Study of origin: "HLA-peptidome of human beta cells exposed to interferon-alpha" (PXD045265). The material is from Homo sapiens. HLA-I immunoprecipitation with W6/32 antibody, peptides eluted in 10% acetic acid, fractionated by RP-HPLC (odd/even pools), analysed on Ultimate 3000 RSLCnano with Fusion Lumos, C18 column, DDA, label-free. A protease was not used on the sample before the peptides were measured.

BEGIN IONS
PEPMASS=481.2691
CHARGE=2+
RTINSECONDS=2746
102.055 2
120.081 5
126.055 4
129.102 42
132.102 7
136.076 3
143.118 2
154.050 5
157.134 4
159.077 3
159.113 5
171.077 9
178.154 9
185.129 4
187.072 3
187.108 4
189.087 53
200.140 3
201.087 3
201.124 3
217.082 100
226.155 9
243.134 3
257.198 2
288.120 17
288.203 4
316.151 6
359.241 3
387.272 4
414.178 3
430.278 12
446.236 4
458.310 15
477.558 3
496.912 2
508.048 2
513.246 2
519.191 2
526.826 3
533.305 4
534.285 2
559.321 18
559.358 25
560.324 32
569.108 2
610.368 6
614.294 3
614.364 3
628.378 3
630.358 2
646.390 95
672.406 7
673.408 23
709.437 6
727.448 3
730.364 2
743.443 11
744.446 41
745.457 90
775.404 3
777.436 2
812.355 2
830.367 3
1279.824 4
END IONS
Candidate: SEVSTAVRI - confident, 99%
Formula: C40H72N12O15
Calculated mass: 960.5240 Da
Precursor mass error: -0.4 ppm
Bond coverage: 7 of 8
Species: Homo sapiens
Order taken from the database: S1-E2
Fragment assignments: y1 132.102; y2 288.203; y3 387.272; y4 458.310; y5 559.358; y6 646.390; y7 745.457; b2 217.082; b3 316.151; y6-H2O 628.378; y7-H2O 727.448; a2 189.087; internal VS-CO 159.113; internal VS 187.108; immonium E 102.055
Likely also present: SEALEAARI (2+), giving b3 288.120; y3 359.241; y4 430.278; y5 559.321; y6 672.406; y7 743.443